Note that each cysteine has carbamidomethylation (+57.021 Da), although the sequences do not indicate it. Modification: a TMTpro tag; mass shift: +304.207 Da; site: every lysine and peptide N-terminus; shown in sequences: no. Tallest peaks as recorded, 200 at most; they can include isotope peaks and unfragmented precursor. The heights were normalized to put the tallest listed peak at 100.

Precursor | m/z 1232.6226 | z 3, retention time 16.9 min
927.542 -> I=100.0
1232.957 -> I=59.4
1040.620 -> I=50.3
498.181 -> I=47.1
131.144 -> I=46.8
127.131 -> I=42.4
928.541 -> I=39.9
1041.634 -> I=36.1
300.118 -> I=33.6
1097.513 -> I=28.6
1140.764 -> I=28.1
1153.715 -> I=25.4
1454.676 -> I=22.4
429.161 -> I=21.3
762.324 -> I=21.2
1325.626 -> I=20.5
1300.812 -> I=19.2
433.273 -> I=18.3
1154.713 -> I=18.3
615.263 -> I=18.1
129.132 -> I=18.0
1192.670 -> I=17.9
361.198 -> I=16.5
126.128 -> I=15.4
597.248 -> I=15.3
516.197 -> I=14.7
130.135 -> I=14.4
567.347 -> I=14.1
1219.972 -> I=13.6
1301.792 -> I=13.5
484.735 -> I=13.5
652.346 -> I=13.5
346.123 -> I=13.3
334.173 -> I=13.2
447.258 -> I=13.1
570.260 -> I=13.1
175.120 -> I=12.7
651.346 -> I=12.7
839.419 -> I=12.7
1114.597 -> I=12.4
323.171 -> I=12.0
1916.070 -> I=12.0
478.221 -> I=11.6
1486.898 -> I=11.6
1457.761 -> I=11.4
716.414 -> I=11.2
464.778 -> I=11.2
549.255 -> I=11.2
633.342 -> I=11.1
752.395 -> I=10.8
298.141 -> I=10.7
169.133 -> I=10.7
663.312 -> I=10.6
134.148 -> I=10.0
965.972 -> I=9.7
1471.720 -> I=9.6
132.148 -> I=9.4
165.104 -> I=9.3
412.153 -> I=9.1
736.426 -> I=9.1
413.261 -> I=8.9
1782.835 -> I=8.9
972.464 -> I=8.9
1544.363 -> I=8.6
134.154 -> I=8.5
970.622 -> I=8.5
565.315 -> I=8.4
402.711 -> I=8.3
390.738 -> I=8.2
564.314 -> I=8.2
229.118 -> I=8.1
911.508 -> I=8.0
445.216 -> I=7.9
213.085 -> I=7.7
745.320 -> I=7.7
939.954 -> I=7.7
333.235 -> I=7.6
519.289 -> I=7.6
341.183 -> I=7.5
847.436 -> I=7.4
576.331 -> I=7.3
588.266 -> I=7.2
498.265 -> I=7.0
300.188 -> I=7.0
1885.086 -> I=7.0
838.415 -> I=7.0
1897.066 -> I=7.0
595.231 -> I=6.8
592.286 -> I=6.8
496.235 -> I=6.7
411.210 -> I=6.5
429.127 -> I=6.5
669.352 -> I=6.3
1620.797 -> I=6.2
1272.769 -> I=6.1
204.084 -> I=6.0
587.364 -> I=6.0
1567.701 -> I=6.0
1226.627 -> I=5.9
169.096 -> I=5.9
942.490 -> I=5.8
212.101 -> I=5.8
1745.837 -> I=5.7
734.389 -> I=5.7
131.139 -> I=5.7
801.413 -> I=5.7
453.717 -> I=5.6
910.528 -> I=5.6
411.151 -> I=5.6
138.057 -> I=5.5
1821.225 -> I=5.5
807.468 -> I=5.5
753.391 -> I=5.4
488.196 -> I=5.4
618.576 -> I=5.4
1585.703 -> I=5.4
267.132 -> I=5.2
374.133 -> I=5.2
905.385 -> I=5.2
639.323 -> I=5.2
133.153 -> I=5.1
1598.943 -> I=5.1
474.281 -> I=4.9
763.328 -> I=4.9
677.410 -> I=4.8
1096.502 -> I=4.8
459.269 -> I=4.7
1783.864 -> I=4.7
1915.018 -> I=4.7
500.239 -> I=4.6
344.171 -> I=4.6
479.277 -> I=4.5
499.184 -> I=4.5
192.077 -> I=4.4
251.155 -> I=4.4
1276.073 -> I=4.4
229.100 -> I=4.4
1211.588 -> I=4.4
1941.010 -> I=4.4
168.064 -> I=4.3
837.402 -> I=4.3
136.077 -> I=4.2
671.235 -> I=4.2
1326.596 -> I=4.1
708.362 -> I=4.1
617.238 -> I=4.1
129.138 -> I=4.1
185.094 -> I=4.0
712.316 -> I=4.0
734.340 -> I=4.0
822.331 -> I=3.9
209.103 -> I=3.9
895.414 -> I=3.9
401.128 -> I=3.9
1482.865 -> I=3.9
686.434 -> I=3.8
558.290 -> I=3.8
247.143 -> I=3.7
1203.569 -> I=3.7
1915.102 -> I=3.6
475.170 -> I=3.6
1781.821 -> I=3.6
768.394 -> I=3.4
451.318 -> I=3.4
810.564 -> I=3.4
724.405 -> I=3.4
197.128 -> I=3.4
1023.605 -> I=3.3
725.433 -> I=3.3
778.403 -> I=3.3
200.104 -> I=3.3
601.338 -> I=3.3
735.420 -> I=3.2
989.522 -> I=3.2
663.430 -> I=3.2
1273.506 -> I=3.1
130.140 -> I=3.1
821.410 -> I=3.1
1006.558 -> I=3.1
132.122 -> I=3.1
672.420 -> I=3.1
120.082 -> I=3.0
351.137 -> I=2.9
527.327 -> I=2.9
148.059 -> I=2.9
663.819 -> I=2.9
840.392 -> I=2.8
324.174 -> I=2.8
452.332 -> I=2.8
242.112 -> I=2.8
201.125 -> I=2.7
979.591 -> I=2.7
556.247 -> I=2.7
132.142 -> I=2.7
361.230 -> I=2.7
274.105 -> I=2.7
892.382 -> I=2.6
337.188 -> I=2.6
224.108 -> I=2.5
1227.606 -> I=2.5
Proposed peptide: QMSTSEELDEMPVPDSESVFIIPGSVLLWR (99%)
PTMs: only the fixed ones
Calculated monoisotopic mass: 3694.8435 Da
Mass error: +0.7 ppm
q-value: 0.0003
Protein match: Oxysterol-binding protein-related protein 1 (OSBPL1A, Q9BXW6)
Residues: 806-835
Species: Homo sapiens
Neutral mass: 3694.846 Da
Assignments: imm(F) 120.082; tag reporter 126.128; tag reporter 127.131; tag reporter 129.132; tag reporter 129.138; tag reporter 130.135; tag reporter 130.140; tag reporter 131.139; tag reporter 131.144; tag reporter 132.142; tag reporter 132.148; tag reporter 133.153; tag reporter 134.148; tag reporter 134.154; y1 175.120; PGS internal 242.112; PDS internal 300.118; PGSV internal 341.183; y2-NH3 344.171; SEE internal 346.123; y2 361.198; PDSE internal 429.161; b1 433.273; SVFI internal 447.258; y3 474.281; PDSES internal 516.197; b2 564.314; PGSVLL internal 567.347; y4 587.364; PDSESV internal 615.263; b3-H2O 633.342; b3 651.346; y5 686.434; b4-H2O 734.389; y13-NH3++ 735.420; b4 752.395; b5-H2O 821.410; b5 839.419; y8-NH3 910.528; y8 927.542; y8 M+1 928.541; y9-NH3 1023.605; y9 1040.620; b7 1097.513; y10 1153.715; y10 M+1 1154.713; parent-H2O+++ 1226.627; b9 1325.626; b10 1454.676; y13 1486.898; b11-H2O 1567.701; b11 1585.703; b13 1781.821; y17 1915.018

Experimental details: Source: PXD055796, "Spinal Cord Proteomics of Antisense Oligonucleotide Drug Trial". The sample was prepared from Homo sapiens. Recorded for this sample: run type: fraction series; material: spinal cord tissue; extract: high-pH reversed-phase peptide fraction; fraction: 87. The proteins had been digested by trypsin. Instrument used: Orbitrap Astral. Fragmentation used: HCD.